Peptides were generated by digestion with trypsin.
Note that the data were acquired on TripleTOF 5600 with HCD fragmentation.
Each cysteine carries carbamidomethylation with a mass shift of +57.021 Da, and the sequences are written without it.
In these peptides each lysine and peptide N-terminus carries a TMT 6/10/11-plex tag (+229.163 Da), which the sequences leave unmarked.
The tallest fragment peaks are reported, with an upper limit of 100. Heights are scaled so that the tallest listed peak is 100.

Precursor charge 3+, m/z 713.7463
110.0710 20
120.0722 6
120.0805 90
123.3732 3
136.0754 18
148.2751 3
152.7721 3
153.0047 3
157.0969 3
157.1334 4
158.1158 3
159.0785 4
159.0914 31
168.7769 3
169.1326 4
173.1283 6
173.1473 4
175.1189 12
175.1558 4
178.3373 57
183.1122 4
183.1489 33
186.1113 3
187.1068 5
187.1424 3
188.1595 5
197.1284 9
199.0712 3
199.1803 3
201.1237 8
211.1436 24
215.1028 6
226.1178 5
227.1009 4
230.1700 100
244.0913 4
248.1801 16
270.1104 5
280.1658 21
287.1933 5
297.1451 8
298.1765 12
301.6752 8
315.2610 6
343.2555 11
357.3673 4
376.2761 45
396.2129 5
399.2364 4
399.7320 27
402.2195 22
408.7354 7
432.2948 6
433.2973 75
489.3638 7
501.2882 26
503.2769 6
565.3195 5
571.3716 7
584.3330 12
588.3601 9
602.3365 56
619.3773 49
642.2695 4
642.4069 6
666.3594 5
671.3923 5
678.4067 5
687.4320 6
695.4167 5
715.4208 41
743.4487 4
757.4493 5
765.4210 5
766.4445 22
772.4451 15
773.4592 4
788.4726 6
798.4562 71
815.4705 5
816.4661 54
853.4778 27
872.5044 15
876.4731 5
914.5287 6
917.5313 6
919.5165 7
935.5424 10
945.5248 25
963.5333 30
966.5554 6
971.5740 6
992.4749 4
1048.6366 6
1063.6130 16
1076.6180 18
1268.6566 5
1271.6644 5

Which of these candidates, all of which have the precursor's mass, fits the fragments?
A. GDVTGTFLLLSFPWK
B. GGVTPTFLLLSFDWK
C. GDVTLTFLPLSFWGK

The answer is GDVTLTFLPLSFWGK, option C.

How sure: 99%
Peak labels: y1 = 376.28, y2 = 433.30, y3 = 619.38, y4 = 766.44, y5 = 853.48, y6 = 966.56, y7 = 1063.61, b1 = 287.19, b2 = 402.22, b3 = 501.29, b4 = 602.34, b5 = 715.42, b6 = 816.47, b7 = 963.53, b8 = 1076.62, y3-NH3++ = 301.68, b6-H2O = 798.46, b7-H2O = 945.52, a6 = 788.47, a7 = 935.54, VT-CO internal = 173.13, VT-H2O internal = 183.11, LP-CO internal = 183.15, DV-CO internal = 187.11, VT internal = 201.12, LP internal = 211.14, DV internal = 215.10, PLS-H2O internal = 280.17, PLS internal = 298.18, imm(F) = 120.08, imm(W) = 159.09, tag ion = 230.17